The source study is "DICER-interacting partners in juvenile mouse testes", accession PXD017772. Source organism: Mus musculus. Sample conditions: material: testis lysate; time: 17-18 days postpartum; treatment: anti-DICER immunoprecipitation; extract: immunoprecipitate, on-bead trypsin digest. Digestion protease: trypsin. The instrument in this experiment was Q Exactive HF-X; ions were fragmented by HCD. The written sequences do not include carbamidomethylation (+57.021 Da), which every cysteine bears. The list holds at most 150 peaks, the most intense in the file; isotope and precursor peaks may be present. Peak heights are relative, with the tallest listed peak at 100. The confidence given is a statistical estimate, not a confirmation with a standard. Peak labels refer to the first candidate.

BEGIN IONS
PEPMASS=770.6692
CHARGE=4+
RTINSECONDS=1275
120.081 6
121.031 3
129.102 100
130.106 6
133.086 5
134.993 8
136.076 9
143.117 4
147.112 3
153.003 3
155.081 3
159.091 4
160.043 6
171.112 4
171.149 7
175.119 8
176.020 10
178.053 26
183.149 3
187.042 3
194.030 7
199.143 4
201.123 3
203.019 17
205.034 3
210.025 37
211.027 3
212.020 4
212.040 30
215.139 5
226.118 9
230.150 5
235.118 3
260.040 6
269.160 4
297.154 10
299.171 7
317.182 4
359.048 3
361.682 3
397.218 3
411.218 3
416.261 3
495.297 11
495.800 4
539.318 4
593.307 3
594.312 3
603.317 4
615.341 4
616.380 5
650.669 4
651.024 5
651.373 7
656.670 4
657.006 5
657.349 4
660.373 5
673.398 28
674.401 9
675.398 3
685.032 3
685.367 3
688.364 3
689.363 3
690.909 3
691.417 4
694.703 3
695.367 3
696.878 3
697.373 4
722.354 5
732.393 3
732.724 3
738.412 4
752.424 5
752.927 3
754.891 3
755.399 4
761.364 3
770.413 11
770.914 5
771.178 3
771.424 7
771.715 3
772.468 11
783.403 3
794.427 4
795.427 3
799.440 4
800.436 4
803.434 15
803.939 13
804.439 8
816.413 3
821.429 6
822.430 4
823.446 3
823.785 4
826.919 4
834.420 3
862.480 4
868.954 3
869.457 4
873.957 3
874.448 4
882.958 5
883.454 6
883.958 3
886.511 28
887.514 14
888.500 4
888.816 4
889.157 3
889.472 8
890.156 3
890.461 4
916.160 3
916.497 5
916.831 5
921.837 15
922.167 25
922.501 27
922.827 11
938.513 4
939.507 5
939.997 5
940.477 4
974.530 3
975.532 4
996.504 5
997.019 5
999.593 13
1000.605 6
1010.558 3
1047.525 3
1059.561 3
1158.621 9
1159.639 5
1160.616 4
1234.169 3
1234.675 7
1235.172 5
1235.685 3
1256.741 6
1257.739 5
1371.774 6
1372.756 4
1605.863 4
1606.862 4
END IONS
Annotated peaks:
- 175.119: y1 +R
- 416.261: y3 +LQ
- 616.380: y5 +SL
- 673.398: y6 +G
- 772.468: y7 +V
- 886.511: y8 +N
- 999.593: y9 +I
- 1256.741: y12 +GSL
- 1371.774: y13 +N(deam)
- 1605.863: y15 +PH
- 803.434: y15 2+
- 1234.169: y23 2+
- 889.472: y26 3+ +GAA
- 921.837: y27 3+ +P
- 317.182: b3 +STK
- 940.477: b10
- 603.317: b12 2+ +HK
- 688.364: b14 2+ +GL
- 656.670: b20 3+
- 888.816: b27 3+
- 794.427: y15-H2O 2+
- 299.171: b3-H2O
- 397.218: b9-H2O 2+
- 594.312: b12-H2O 2+
- 226.118: int(PGA)
- 297.154: int(PGAA)
- 593.307: int(PTEHK)
- 657.006: b20 3+ iso1
- 674.401: y6 iso1
- 803.939: y15 2+ iso1
- 804.439: y15 2+ iso2
- 887.514: y8 iso1
- 889.157: b27 3+ iso1
- 922.167: y27 3+ iso1
- 922.501: y27 3+ iso2
- 922.827: y27 3+ iso3
- 1000.605: y9 iso1
- 1234.675: y23 2+ iso1
- 1235.172: y23 2+ iso2
- 1257.739: y12 iso1
- 1606.862: y15 iso1
Best hit: STKPGAAPTEHKGLVPHN(deam)GSLINVGSLLQR 0.98
Modifications: deamidation on N18 | Matched intensity: 35% | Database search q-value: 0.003 | Source protein: Cell cycle and apoptosis regulator protein 2 (Ccar2, Q8VDP4) | Protein positions: 788-817 | Species: Mus musculus | Observed mass: 3078.648 Da